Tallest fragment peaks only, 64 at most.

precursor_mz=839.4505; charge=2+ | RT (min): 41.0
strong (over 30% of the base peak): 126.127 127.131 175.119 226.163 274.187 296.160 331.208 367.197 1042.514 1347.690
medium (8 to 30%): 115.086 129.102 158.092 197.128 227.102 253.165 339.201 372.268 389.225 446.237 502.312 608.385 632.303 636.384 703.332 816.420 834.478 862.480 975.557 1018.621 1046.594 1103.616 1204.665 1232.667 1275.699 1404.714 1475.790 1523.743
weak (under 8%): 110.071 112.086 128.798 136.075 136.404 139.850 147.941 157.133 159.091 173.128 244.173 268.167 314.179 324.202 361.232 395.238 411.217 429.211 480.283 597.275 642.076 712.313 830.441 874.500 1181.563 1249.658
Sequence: (-17.03)-QIAALRPELAGEDGVR [99%]
Modified residues: cyclisation to pyroglutamate on the N-terminus
Formula: C72H120N22O24
Share of listed intensity explained: 65%
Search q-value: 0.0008
From protein: Carbamoyl phosphate synthase large chain (carB, A0AA45L512)
Residues: 496-511
Taxon: Actinosynnema pretiosum
Neutral mass: 1676.886 Da
Order taken from the database: Q1-A3, P7-E8
Peaks accounted for: 112.086 -> imm(R-17), 158.092 -> y1-17, 175.119 -> y1, 197.128 -> a2, 227.102 -> internal PE, 268.167 -> a3, 274.187 -> y2, 296.160 -> b3, 314.179 -> y3-17, 331.208 -> y3, 339.201 -> a4, 367.197 -> b4, 429.211 -> y4-17, 446.237 -> y4, 480.283 -> b5, 608.385 -> a6, 632.303 -> y6, 636.384 -> b6, 703.332 -> y7, 816.420 -> y8, 830.441 -> precursor-18^2, 834.478 -> a8, 862.480 -> b8, 975.557 -> b9, 1042.514 -> y10, 1046.594 -> b10, 1103.616 -> b11, 1204.665 -> a12, 1232.667 -> b12, 1347.690 -> b13, 1404.714 -> b14

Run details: The material is from Actinosynnema pretiosum. The sample: strain: ATCC 31280; material: mycelium cell lysate; genotype: wild type; extract: photoaffinity probe pull-down, streptavidin enrichment; tmt mix: dead-YNE control probe (126) and QG-YNE AP-3 probe (127). Digestion of the proteins employed trypsin. How were the spectra acquired? On Orbitrap Fusion Lumos, using HCD.